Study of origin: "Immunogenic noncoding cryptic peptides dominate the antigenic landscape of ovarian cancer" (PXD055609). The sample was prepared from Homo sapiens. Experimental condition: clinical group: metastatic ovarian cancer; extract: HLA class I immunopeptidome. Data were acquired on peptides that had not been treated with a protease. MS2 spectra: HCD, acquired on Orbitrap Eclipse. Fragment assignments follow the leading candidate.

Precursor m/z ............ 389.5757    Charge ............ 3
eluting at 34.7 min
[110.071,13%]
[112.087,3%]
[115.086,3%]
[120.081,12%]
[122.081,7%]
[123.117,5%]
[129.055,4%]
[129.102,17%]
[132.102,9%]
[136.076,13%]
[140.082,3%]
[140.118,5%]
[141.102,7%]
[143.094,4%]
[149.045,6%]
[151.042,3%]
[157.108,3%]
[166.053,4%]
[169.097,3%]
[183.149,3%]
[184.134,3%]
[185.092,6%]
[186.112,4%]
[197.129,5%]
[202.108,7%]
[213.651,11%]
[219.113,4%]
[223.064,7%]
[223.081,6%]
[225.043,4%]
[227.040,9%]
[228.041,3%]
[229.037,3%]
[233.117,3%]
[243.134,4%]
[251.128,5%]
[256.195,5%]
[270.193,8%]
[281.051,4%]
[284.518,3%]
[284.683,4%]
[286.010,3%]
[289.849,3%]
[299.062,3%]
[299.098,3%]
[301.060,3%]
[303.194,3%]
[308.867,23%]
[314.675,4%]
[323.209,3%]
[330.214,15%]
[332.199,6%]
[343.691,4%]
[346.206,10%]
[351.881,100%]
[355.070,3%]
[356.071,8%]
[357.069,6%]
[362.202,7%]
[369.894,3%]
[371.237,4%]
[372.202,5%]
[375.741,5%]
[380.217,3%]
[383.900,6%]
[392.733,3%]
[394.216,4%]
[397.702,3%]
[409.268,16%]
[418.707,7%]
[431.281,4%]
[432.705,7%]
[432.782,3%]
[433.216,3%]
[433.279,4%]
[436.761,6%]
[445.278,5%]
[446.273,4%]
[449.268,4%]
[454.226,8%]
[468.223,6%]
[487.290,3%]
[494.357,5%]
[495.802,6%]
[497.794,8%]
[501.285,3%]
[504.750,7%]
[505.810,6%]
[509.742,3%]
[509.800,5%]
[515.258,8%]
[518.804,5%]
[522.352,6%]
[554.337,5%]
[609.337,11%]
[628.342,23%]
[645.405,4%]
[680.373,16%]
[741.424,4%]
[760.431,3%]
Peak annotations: 132.102 = y1 | 628.342 = y5 | 314.675 = y5^2 | 741.424 = y6 | 449.268 = y7^2 | 505.810 = y8^2 | 270.193 = b2 | 213.651 = b3^2 | 375.741 = b6^2 | 243.134 = y2-H2O | 409.268 = b3-NH3 | 522.352 = b4-NH3 | 445.278 = b7-NH3^2 | 509.800 = b8-NH3^2 | 383.900 = precursor-NH3^3 | 112.087 = imm(R-NH3)
ID: RIRLPNREL (moderate, 80%); or RLRLPRDQI (very low, 20%)
Neutral mass: 1165.705 Da